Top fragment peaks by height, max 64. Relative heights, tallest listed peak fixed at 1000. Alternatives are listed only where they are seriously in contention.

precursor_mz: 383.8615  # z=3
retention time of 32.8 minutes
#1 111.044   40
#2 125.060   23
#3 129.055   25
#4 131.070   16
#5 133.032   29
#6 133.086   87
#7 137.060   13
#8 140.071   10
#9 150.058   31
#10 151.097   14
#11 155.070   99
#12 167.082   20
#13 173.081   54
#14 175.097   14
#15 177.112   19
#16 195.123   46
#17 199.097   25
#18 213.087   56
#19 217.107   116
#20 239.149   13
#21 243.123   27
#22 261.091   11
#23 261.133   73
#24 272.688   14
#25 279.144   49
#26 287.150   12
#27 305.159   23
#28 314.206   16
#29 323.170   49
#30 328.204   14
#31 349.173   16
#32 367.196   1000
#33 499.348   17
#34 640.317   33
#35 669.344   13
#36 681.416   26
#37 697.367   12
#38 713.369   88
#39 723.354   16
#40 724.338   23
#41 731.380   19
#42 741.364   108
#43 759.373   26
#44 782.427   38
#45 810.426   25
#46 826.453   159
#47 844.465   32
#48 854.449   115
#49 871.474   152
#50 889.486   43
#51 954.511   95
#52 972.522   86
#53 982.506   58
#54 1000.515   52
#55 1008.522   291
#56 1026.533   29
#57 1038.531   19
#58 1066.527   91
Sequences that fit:
  ETDRRTLQM: fairly high
Modifications: none; Precursor mass error: +1.6 ppm; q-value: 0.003; Source protein: NADH dehydrogenase [ubiquinone] 1 alpha subcomplex subunit 13 (NDUFA13, Q9P0J0); Order not shown by the fragments: E1-T6, L7-Q8
Annotated peaks:
150.058: y1
213.087: b2-H2O
261.091: y2-NH3
640.317: b5-H2O
731.380: a6
741.364: b6-H2O
759.373: b6
854.449: b7-H2O
972.522: a8
982.506: b8-H2O
1000.515: b8

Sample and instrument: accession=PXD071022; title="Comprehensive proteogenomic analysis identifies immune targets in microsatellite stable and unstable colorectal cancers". This one is from Homo sapiens. Sample details: material: primary tumor tissue (rectum); clinical group: rectum adenocarcinoma; extract: HLA class I peptides (W6/32 immunoprecipitation). These peptides were analyzed without prior protease digestion. Instrument | Orbitrap Ascend.